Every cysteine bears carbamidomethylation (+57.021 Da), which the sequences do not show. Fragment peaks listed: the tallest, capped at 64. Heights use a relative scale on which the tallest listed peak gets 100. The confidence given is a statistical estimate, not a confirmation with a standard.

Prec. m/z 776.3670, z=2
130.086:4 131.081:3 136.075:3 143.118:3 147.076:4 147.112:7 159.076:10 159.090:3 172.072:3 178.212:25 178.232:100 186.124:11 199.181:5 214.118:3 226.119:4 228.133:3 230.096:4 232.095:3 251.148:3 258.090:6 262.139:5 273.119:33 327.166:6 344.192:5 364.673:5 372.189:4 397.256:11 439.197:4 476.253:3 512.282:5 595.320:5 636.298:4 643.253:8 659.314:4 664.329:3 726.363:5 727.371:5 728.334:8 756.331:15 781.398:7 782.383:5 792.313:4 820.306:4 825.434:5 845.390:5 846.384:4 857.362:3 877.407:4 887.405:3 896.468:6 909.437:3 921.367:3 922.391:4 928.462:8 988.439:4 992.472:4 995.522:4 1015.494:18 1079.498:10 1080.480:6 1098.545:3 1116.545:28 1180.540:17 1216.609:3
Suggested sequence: TGNVTSFWM(+15.99)DHIK (99%)
PTMs: oxidation on M9 | Formula: C69H102N18O21S | Monoisotopic mass: 1550.7188 Da | Explained intensity: 37% | Cleavages seen: 10 of 12 | Measured neutral mass: 1550.719 Da
Peak assignments: {"130.086": "y1-17", "131.081": "a2", "147.112": "y1", "159.076": "b2", "159.090": "imm(W)", "273.119": "b3", "344.192": "a4", "372.189": "b4", "397.256": "y3", "512.282": "y4", "595.320": "y5-64", "659.314": "y5", "781.398": "y6-64", "845.390": "y6", "928.462": "y7-64", "992.472": "y7", "1015.494": "y8-64", "1079.498": "y8", "1116.545": "y9-64", "1180.540": "y9"}

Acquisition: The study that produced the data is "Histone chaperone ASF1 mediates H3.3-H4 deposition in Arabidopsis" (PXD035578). The analysed material came from Arabidopsis thaliana. Sample details: strain: Col-0; method: IP-MS, 140 min gradient, Orbitrap. Protease used: trypsin. The experiment used HCD for fragmentation.